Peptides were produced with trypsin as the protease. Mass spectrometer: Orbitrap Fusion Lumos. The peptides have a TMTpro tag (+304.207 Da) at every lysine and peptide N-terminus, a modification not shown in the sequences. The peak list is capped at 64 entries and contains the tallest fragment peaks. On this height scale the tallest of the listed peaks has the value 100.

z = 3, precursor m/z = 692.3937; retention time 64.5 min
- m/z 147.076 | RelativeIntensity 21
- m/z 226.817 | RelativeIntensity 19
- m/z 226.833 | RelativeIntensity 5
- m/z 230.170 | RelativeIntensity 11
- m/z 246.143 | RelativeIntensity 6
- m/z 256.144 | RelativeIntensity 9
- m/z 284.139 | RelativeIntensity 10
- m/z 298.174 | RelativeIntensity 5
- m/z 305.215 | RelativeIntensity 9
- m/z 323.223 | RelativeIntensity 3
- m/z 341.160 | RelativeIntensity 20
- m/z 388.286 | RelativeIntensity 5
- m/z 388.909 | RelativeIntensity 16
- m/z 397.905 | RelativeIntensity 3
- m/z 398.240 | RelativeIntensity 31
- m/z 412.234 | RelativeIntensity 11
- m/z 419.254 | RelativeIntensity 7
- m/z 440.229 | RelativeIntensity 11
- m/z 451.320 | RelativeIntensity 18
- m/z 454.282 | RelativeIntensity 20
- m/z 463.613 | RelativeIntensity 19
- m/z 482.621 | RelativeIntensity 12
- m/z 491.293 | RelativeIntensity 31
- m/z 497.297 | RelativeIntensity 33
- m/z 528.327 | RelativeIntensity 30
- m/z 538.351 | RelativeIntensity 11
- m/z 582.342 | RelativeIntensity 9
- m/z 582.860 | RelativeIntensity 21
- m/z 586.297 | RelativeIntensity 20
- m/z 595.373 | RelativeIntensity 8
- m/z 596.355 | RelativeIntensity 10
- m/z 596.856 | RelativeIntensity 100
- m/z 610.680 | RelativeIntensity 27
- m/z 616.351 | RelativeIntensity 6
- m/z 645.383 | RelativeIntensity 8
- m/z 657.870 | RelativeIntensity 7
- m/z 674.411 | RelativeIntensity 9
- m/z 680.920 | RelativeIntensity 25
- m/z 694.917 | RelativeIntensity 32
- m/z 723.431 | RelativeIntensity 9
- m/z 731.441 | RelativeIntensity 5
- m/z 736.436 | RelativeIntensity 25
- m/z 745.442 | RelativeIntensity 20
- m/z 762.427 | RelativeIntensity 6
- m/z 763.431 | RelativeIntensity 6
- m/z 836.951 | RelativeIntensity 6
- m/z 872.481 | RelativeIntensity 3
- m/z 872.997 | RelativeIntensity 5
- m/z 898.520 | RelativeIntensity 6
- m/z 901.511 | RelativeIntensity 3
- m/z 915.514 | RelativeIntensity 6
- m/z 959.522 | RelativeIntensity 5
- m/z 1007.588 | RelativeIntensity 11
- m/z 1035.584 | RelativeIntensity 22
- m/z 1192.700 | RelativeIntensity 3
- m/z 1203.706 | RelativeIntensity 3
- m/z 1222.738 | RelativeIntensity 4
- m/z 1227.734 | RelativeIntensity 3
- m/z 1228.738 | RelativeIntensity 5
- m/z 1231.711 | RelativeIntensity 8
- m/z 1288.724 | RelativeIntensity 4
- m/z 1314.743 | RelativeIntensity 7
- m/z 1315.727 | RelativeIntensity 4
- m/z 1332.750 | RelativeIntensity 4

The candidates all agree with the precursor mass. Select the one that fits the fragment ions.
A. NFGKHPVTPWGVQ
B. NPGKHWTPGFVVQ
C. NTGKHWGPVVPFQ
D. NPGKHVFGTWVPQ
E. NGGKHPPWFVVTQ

NFGKHPVTPWGVQ (A).

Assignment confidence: secure
Assignments: 147.076 y1; 246.143 y2; 586.297 y5; 419.254 b1; 528.327 b4(2+); 1192.700 b5; 596.856 b5(2+); 645.383 b6(2+); 694.917 b7(2+); 745.442 b8(2+); 915.514 b11(2+); 736.436 b8-H2O(2+); 298.174 internal PVT; 341.160 internal PWG; 440.229 internal PWGV; 305.215 whole tag